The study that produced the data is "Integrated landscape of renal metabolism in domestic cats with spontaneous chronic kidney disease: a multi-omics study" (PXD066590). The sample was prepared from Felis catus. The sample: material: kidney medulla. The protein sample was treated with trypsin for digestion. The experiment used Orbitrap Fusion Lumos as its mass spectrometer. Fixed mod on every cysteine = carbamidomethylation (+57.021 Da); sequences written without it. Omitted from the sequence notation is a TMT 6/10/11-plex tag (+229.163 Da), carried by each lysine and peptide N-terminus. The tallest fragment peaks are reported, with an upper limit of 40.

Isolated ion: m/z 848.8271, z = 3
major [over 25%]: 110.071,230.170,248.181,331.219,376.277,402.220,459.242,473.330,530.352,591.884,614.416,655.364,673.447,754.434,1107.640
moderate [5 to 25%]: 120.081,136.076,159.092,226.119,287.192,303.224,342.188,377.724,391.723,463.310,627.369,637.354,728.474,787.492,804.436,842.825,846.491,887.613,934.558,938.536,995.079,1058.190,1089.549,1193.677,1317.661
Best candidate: TPQISMSDIDLNLKGPK (99%)
Modified residues: only the fixed ones
Formula: C104[13C]12H197N24[15N]3O33S
Monoisotopic mass: 2543.4601 Da
Matched intensity: 44%
Bonds covered: 9 of 16
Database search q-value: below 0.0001
From protein: AHNAK nucleoprotein (AHNAK, A0ABI8ARF9)
Protein positions: 4426-4442
Organism: Felis catus
Neutral mass: 2543.459 Da
Order not fixed by the main ion series: P2-Q3, S5-D8, I9-D10, L11-L13
Explained peaks:
ion	m/z
cleaved tag	230.170
a1	303.224
b1	331.219
y1	376.277
y2	473.330
y3	530.352
y7^2	614.416
y9^2	728.474
p-H2O^3	842.825
y4	887.613
y13^2	938.536
y14^2	995.079
b8	1089.549
y16^2	1107.640
b10	1317.661